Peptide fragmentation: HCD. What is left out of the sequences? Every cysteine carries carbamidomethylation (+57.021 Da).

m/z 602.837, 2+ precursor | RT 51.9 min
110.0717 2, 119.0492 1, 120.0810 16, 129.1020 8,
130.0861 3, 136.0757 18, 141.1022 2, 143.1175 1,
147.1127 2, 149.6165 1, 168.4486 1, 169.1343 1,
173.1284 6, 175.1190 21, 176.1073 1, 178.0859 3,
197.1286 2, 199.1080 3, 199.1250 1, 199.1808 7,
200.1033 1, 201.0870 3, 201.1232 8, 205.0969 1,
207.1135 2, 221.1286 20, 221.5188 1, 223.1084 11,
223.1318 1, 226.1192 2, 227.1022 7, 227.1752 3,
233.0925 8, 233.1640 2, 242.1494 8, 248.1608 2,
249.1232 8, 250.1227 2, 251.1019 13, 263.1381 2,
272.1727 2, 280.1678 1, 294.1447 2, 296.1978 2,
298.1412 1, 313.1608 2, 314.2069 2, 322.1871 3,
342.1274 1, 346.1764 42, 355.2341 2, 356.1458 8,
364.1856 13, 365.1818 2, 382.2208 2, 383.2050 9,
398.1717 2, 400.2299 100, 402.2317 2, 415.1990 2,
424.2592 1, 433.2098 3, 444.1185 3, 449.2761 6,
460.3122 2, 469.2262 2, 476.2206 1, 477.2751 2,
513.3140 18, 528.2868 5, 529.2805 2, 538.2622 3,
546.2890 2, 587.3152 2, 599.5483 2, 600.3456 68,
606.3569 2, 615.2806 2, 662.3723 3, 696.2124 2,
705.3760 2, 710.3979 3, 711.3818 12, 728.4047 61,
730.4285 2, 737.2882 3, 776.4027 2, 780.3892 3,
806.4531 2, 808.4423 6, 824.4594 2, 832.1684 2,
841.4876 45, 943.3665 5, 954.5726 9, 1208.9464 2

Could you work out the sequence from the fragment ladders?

Given a precursor m/z of 602.837 and a charge of 2+, the neutral mass equals 1203.659 Da.

Starting from water plus a proton (19.018), the y series reads from the C-terminus:
y1 175.1190: +156.1012 = R
y3 400.2299: +225.1109 = tentatively P + Q, order unknown
y4 513.3140: +113.0841 = L/I
y5 600.3456: +87.0316 = S
y6 728.4047: +128.0591 = Q
y7 841.4876: +113.0829 = L/I
y8 954.5726: +113.0850 = L/I
MH+ - last y ion: 250.09 = tentatively S + Y, order unknown

The b ions, taken from the N-terminus, build up from a proton (1.007):
b2 251.1019: +250.0946 = tentatively S + Y, order unknown
b3 364.1856: +113.0837 = L/I
b4 477.2751: +113.0895 = L/I

Result: [250.0946]LLQSL[225.1109]R, incomplete where a mass is shown. L stands for leucine or isoleucine, which have the same mass.

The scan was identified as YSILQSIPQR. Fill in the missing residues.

YS accounts for the 250.0946 gap (calc. 250.095).
PQ accounts for the 225.1109 gap (calc. 225.111).
Its calculated mass is 1203.661 Da, and the precursor gives 1203.659.

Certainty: 99%
Annotation:
y1	175.1190
y3	400.2299
y4	513.3140
y5	600.3456
y6	728.4047
y7	841.4876
y8	954.5726
b2	251.1019
b3	364.1856
b4	477.2751
y3-H2O	382.2208
y3-NH3	383.2050
y6-H2O	710.3979
y6-NH3	711.3818
y7-NH3	824.4594
b2-H2O	233.0925
b3-H2O	346.1764
b5-H2O	587.3152
a2	223.1084
a4	449.2761
internal-SI-CO	173.1284
internal-IL-CO	199.1808
internal-SI	201.1232
internal-PQ	226.1192
internal-IL	227.1752
internal-LQ	242.1494
internal-SIL-H2O	296.1978
internal-SIL	314.2069
internal-ILQ	355.2341
imm Y	136.0757